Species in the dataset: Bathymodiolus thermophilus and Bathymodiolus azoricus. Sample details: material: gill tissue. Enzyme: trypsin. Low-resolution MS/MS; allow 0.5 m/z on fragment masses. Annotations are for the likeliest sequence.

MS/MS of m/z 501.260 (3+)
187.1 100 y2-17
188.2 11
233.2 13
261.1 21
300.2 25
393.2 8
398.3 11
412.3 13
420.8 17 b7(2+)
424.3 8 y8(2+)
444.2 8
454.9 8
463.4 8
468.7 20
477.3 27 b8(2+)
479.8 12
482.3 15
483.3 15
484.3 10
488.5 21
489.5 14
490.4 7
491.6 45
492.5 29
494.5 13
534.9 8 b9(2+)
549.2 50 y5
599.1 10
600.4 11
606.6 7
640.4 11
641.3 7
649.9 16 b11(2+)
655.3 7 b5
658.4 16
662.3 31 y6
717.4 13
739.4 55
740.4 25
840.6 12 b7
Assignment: IHQYLNALDETGK, 0.99
PTMs: none | Formula: C66H104N18O22 | Theoretical neutral mass: 1500.7573 Da | Intensity explained: 36% | Bonds covered: 5 of 12 | Precursor neutral mass: 1500.758 Da | Residues the ladder does not order: I1-L5, N6-A7, E10-T11, G12-K13